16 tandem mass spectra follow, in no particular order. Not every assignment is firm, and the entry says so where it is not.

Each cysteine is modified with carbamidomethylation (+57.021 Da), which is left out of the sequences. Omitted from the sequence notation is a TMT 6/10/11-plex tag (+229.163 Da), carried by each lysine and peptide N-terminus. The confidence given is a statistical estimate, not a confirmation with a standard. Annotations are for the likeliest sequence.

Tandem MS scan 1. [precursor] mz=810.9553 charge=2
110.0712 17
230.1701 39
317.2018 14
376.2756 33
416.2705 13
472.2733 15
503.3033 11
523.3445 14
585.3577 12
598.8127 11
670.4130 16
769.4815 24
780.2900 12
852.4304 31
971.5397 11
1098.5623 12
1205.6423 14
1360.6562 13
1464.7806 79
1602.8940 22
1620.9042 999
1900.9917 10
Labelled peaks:
y(1) 376.2756
y(2) 523.3445
y(3) 670.4130
y(4) 769.4815
y(6) 971.5397
y(8) 1205.6423
b(1) 317.2018
b(2) 416.2705
b(3) 503.3033
b(6) 852.4304
b(8) 1098.5623
precursor 1620.9042
cleaved tag 230.1701
Best candidate: SVSFSDVFFK
Confidence in the match: fairly high
Alternative assignments: nothing close
Formula: C72[13C]8H119N13[15N]2O20
Source protein: NADH dehydrogenase [ubiquinone] 1 beta subcomplex subunit 3 (NDUFB3, O43676)
Protein positions: 60-69
Taxon: Homo sapiens
Measured neutral mass: 1619.896 Da
Order not shown by the fragments: S5-D6

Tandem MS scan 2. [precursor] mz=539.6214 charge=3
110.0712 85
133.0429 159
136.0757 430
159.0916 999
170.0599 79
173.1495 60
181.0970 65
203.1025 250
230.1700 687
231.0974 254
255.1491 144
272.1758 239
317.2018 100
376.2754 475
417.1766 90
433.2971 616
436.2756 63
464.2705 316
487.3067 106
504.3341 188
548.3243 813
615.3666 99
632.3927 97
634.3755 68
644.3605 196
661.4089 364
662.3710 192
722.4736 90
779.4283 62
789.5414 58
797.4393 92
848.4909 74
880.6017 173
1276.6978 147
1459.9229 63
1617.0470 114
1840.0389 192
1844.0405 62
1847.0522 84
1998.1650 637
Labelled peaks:
y(1) 376.2754
y(2) 504.3341
y(3) 632.3927
b(1) 317.2018
b(2) 464.2705
b(4) 662.3710
y(2)-NH3 487.3067
y(3)-NH3 615.3666
b(4)-H2O 644.3605
a(2) 436.2756
a(4) 634.3755
imm. C(cam) 133.0429
imm. Y 136.0757
cleaved tag 230.1700
Best candidate: SFPTYCQQK
Confidence in the match: high
Alternative assignments: nothing close
Formula: C67[13C]8H115N15[15N]2O20S
Source protein: Complement factor I (CFI, P05156)
Protein positions: 81-89
Taxon: Homo sapiens
Measured neutral mass: 1615.842 Da
Order not shown by the fragments: P3-T4, Y5-C6

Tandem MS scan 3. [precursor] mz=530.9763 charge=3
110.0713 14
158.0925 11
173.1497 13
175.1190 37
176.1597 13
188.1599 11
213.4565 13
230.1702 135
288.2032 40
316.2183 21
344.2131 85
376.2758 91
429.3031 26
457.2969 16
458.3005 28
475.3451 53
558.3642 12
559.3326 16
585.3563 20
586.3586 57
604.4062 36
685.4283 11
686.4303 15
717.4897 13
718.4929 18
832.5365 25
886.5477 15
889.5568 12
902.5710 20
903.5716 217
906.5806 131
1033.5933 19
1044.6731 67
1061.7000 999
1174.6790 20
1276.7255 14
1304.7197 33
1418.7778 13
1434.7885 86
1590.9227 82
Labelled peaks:
y(1) 175.1190
y(2) 288.2032
b(3) 559.3326
b(6) 1174.6790
y(1)-NH3 158.0925
cleaved tag 230.1702
Best candidate: TIDEKEELR
Confidence in the match: fairly high
Alternative assignments: nothing close
Formula: C63[13C]8H121N15[15N]2O23
Source protein: Ubiquitin-associated protein 1 (UBAP1, Q9NZ09)
Protein positions: 173-181
Taxon: Homo sapiens
Measured neutral mass: 1589.907 Da
Order not shown by the fragments: T1-D3, E4-E6

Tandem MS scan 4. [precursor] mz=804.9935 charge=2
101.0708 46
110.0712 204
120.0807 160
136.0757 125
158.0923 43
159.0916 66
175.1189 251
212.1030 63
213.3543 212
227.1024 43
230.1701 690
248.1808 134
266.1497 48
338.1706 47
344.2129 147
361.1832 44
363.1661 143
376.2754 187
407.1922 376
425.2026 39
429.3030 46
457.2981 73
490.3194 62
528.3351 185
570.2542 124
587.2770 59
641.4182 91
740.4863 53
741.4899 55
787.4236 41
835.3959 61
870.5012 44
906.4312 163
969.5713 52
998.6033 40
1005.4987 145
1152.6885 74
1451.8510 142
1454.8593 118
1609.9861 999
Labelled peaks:
y(1) 175.1189
y(10) 1152.6885
b(1) 344.2129
b(2) 457.2981
b(3) 528.3351
b(4) 641.4182
b(5) 740.4863
y(1)-NH3 158.0923
a(2) 429.3030
imm. W 159.0916
cleaved tag 230.1701
Best candidate: NLAIVWAPNLLR
Confidence in the match: medium
Alternative assignments: NLALVWAPNLLR (very low)
Leucine and isoleucine cannot be told apart here.
Measured neutral mass: 1607.972 Da

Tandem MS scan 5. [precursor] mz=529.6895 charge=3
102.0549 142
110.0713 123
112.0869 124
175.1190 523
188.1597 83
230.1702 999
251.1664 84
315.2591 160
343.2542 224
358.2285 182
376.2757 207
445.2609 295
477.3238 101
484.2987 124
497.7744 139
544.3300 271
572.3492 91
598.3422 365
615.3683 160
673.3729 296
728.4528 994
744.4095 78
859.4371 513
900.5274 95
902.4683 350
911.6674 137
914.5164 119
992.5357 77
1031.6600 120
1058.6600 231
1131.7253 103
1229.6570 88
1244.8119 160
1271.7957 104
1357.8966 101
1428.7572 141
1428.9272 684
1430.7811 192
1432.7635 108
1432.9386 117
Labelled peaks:
y(1) 376.2757
y(6) 1131.7253
y(7) 1244.8119
b(1) 343.2542
y(3)-NH3 544.3300
a(1) 315.2591
cleaved tag 230.1702
Best candidate: IIVKNNAK
Confidence in the match: fairly high
Alternative assignments: nothing close
Formula: C64[13C]12H134N15[15N]3O17
Measured neutral mass: 1586.047 Da
Order not shown by the fragments: V3-A7

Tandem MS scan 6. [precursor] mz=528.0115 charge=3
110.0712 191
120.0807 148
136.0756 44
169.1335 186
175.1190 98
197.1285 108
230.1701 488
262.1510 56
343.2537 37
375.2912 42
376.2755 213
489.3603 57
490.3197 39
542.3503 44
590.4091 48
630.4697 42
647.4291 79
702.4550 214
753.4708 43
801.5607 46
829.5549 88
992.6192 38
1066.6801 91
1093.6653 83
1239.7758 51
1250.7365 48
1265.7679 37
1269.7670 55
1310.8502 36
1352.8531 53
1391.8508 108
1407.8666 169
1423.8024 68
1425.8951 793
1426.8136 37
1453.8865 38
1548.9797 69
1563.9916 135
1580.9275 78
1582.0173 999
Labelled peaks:
y(1) 376.2755
y(2) 489.3603
y(3) 590.4091
y(4) 753.4708
y(6) 1239.7758
b(1) 343.2537
b(3) 829.5549
b(4) 992.6192
b(5) 1093.6653
a(3) 801.5607
precursor 1582.0173
imm. Y 136.0756
cleaved tag 230.1701
Best candidate: LKEYTIK
Confidence in the match: fairly high
Alternative assignments: nothing close
Formula: C66[13C]12H131N12[15N]3O18
Source protein: Death-associated protein kinase 3 (DAPK3, O43293)
Protein positions: 302-308
Taxon: Homo sapiens
Measured neutral mass: 1581.013 Da
Order not shown by the fragments: K2-E3

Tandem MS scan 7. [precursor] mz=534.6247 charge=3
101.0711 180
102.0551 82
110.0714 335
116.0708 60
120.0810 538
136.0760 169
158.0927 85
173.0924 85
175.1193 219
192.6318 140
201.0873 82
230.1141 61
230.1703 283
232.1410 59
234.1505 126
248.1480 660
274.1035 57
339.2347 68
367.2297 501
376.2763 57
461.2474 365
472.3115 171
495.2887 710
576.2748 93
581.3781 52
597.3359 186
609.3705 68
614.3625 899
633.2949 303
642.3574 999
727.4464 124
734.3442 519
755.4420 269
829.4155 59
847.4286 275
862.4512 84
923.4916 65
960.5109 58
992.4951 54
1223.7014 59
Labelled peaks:
y(1) 175.1193
y(2) 232.1410
y(4) 461.2474
y(5) 576.2748
y(6) 633.2949
y(7) 734.3442
y(8) 847.4286
y(9) 960.5109
b(1) 367.2297
b(2) 495.2887
b(2)++ 248.1480
b(3) 642.3574
b(4) 755.4420
y(1)-NH3 158.0927
y(8)-H2O 829.4155
a(1) 339.2347
a(3) 614.3625
a(4) 727.4464
internal TQ 230.1141
internal TGD 274.1035
imm. Q 101.0711
imm. H 110.0714
imm. F 120.0810
cleaved tag 230.1703
Best candidate: HQFLLTGDTQGR
Confidence in the match: high
Alternative assignments: nothing close
Formula: C67[13C]4H113N20[15N]O21
Source protein: Alpha-1B-glycoprotein (A1BG, P04217)
Protein positions: 79-90
Taxon: Homo sapiens
Measured neutral mass: 1600.852 Da
Order not shown by the fragments: T9-Q10

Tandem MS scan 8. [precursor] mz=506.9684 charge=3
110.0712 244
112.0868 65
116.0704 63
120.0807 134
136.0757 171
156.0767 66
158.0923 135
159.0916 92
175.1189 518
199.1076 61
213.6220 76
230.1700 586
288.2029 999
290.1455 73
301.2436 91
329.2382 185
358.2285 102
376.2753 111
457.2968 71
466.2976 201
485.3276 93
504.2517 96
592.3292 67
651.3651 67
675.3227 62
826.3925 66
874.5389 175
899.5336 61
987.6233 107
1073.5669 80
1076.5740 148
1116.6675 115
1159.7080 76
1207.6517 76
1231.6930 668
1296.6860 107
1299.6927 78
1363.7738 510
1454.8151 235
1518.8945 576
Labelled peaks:
y(1) 175.1189
y(2) 288.2029
b(4) 874.5389
b(5) 987.6233
b(6) 1116.6675
b(7) 1231.6930
y(1)-NH3 158.0923
precursor 1518.8945
imm. R-NH3 112.0868
cleaved tag 230.1700
Best candidate: SKAELEDLR
Confidence in the match: high
Alternative assignments: nothing close
Formula: C60[13C]8H117N15[15N]2O21
Source protein: E3 ubiquitin-protein ligase BRE1A (RNF20, Q5VTR2)
Protein positions: 670-678
Taxon: Homo sapiens
Measured neutral mass: 1517.883 Da
Order not shown by the fragments: S1-E4

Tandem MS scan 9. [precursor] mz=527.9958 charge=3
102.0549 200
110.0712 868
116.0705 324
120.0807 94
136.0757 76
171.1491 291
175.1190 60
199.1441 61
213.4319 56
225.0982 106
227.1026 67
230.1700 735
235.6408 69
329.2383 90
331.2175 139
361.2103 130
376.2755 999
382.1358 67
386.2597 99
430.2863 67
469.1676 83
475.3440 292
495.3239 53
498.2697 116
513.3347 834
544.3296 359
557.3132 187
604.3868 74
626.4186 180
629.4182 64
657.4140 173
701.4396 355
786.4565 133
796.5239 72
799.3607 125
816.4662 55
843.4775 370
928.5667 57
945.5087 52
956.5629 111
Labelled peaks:
y(1) 376.2755
y(2) 513.3347
y(3) 626.4186
y(5) 796.5239
b(1) 329.2383
b(2) 430.2863
b(3) 544.3296
b(4) 657.4140
b(5) 786.4565
b(6) 843.4775
b(7) 956.5629
y(2)-H2O 495.3239
a(4) 629.4182
a(7) 928.5667
imm. E 102.0549
imm. H 110.0712
cleaved tag 230.1700
Best candidate: VTNIEGLLHK
Confidence in the match: high
Alternative assignments: nothing close
Formula: C66[13C]8H126N16[15N]2O19
Source protein: Copper-transporting ATPase 1 (ATP7A, Q04656)
Protein positions: 1123-1132
Taxon: Homo sapiens
Measured neutral mass: 1580.966 Da
Order not shown by the fragments: none

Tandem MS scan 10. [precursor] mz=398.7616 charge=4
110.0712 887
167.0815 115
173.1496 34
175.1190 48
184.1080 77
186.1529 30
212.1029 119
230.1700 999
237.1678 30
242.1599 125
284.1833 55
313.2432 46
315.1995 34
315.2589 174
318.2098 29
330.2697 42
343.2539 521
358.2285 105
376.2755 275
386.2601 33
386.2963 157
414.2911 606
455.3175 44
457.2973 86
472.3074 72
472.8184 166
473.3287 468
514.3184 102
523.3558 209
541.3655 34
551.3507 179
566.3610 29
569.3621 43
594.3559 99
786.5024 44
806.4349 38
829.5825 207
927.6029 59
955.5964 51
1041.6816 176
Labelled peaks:
y(1) 376.2755
y(2) 473.3287
y(2)++ 237.1678
y(4)++ 472.8184
y(5) 1041.6816
b(1) 343.2539
b(2) 414.2911
b(3) 551.3507
y(2)-H2O 455.3175
y(4)-NH3 927.6029
a(1) 315.2589
a(2) 386.2963
a(3) 523.3558
internal PN-CO 184.1080
internal PN 212.1029
internal NK 472.3074
internal PNK 569.3621
imm. H 110.0712
cleaved tag 230.1700
Best candidate: LAHPNKPK
Confidence in the match: high
Alternative assignments: nothing close
Formula: C65[13C]12H129N16[15N]3O16
Source protein: Jupiter microtubule associated homolog 2 (JPT2, Q9H910)
Protein positions: 105-112
Taxon: Homo sapiens
Measured neutral mass: 1591.017 Da
Order not shown by the fragments: N5-K6

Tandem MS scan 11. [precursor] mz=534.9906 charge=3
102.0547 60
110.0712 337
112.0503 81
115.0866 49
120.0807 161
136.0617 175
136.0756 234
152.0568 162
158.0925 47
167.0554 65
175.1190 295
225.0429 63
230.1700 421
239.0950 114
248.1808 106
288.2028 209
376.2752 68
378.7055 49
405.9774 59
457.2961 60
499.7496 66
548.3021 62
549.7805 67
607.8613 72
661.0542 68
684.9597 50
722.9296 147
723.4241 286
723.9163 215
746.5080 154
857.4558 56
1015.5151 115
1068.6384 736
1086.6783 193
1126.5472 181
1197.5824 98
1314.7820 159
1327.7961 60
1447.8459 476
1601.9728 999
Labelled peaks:
y(1) 175.1190
y(4) 746.5080
b(2) 457.2961
b(6) 857.4558
b(7)++ 607.8613
b(8) 1327.7961
y(1)-NH3 158.0925
imm. E 102.0547
cleaved tag 230.1700
Best candidate: NIEGVDKLTR
Confidence in the match: fairly high
Alternative assignments: nothing close
Formula: C64[13C]8H125N17[15N]2O21
Source protein: Protein phosphatase 1 regulatory subunit 7 (PPP1R7, Q15435)
Protein positions: 156-165
Taxon: Homo sapiens
Measured neutral mass: 1601.950 Da
Order not shown by the fragments: N1-I2, E3-D6

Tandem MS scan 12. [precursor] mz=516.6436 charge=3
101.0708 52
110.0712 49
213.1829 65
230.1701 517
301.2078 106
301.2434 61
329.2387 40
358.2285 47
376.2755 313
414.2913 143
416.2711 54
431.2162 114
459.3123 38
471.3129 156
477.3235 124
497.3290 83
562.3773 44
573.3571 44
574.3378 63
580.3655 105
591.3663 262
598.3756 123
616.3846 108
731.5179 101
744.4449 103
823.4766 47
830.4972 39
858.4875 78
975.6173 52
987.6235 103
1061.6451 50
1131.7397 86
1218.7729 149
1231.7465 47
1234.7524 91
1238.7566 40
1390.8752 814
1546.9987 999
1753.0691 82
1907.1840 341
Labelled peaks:
y(1) 376.2755
y(2) 477.3235
y(3) 591.3663
b(1) 301.2078
b(2) 414.2913
b(4) 616.3846
b(5) 744.4449
b(6) 858.4875
y(2)-H2O 459.3123
y(3)-H2O 573.3571
y(3)-NH3 574.3378
b(3)-H2O 497.3290
b(4)-H2O 598.3756
a(6) 830.4972
imm. Q 101.0708
cleaved tag 230.1701
Best candidate: AITTQNVNTK
Confidence in the match: high
Alternative assignments: nothing close
Formula: C61[13C]8H120N16[15N]2O21
Source protein: Mothers against decapentaplegic homolog 3 (SMAD3, P84022)
Protein positions: 54-63
Taxon: Homo sapiens
Measured neutral mass: 1546.909 Da
Order not shown by the fragments: none

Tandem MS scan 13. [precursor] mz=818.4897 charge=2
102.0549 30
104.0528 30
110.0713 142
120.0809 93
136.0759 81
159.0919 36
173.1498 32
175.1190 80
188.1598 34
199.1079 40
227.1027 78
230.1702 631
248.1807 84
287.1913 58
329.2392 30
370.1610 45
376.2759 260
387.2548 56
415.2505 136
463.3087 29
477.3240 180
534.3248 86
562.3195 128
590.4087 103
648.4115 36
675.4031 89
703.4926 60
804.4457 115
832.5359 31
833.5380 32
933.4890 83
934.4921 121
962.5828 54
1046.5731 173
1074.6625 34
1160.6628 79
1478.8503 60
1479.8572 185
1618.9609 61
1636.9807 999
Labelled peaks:
y(1) 376.2759
y(2) 477.3240
y(3) 590.4087
y(4) 703.4926
y(5) 832.5359
y(7) 1074.6625
b(1) 287.1913
b(2) 415.2505
b(3) 562.3195
b(4) 675.4031
b(5) 804.4457
b(6) 933.4890
b(7) 1046.5731
a(2) 387.2548
a(3) 534.3248
imm. E 102.0549
imm. F 120.0809
cleaved tag 230.1702
y(5) isotope 833.5380
Best candidate: GQFIEELITK
Confidence in the match: high
Alternative assignments: nothing close
Formula: C70[13C]8H128N14[15N]2O21
Source protein: Activating signal cointegrator 1 (TRIP4, Q15650)
Protein positions: 61-70
Taxon: Homo sapiens
Measured neutral mass: 1634.965 Da
Order not shown by the fragments: none

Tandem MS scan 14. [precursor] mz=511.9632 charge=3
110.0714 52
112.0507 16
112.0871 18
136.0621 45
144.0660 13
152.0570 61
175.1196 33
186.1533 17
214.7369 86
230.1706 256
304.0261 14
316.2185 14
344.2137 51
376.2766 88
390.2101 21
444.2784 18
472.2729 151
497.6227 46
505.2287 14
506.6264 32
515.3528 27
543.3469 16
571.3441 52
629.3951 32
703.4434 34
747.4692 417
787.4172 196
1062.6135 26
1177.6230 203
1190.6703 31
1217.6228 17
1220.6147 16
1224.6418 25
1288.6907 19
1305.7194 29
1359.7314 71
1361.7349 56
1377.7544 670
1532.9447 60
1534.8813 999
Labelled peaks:
y(1) 376.2766
y(4) 747.4692
y(7) 1062.6135
y(8) 1190.6703
b(1) 344.2137
b(2) 472.2729
b(3) 571.3441
b(5) 787.4172
y(2)-NH3 515.3528
y(3)-NH3 629.3951
a(1) 316.2185
a(2) 444.2784
a(3) 543.3469
imm. R-NH3 112.0871
cleaved tag 230.1706
Best candidate: NQVTDTNRK
Confidence in the match: high
Alternative assignments: nothing close
Formula: C58[13C]8H114N18[15N]2O21
Source protein: Exocyst complex component 6B (EXOC6B, Q9Y2D4)
Protein positions: 94-102
Taxon: Homo sapiens
Measured neutral mass: 1532.868 Da
Order not shown by the fragments: T4-D5, T6-R8

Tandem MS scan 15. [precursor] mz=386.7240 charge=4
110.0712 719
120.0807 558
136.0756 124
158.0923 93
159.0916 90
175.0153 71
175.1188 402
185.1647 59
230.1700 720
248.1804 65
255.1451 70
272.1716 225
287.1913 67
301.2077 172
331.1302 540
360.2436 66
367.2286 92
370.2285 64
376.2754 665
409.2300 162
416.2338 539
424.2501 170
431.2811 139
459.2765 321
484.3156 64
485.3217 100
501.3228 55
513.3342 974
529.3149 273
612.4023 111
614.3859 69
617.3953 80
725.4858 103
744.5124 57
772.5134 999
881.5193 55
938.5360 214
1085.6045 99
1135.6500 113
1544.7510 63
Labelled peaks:
y(1) 175.1188
y(2) 272.1716
y(3) 409.2300
y(5) 881.5193
y(6) 938.5360
y(7) 1085.6045
b(1) 301.2077
b(3) 459.2765
b(7) 1135.6500
y(1)-NH3 158.0923
y(2)-NH3 255.1451
b(2)-H2O 370.2285
a(2) 360.2436
a(3) 431.2811
imm. H 110.0712
imm. F 120.0807
cleaved tag 230.1700
Best candidate: ASAFGKDHPR
Confidence in the match: high
Alternative assignments: nothing close
Formula: C63[13C]8H112N18[15N]2O18
Source protein: Filaggrin (FLG, P20930)
Protein positions: 4017-4026
Taxon: Homo sapiens
Measured neutral mass: 1542.867 Da
Order not shown by the fragments: S2-A3, K6-D7

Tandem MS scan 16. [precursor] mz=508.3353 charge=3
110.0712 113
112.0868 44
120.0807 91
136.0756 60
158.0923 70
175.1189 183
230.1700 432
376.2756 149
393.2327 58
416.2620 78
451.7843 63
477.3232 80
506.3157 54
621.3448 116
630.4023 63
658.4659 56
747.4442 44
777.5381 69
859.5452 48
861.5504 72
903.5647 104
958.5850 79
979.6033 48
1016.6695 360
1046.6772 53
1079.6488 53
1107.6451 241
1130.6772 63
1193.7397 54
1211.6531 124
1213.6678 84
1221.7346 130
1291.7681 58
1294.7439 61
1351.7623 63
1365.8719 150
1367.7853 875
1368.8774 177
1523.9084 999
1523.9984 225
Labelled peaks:
y(1) 376.2756
y(2) 477.3232
b(2) 658.4659
b(5) 1046.6772
b(6)-NH3 1130.6772
a(3) 777.5381
imm. F 120.0807
cleaved tag 230.1700
Best candidate: KAFLQTK
Confidence in the match: fairly high
Alternative assignments: nothing close
Formula: C63[13C]12H126N13[15N]3O16
Source protein: Zinc finger and BTB domain-containing protein 7B (ZBTB7B, O15156)
Protein positions: 206-212
Taxon: Homo sapiens
Measured neutral mass: 1521.984 Da
Order not shown by the fragments: K1-A2, F3-Q5

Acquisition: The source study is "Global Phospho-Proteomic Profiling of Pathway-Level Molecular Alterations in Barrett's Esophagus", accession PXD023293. Biological source: Homo sapiens. The digestion used trypsin. Which instrument? Q Exactive HF-X. Where isotope peaks gave a fragment's charge, it was converted to its singly charged m/z.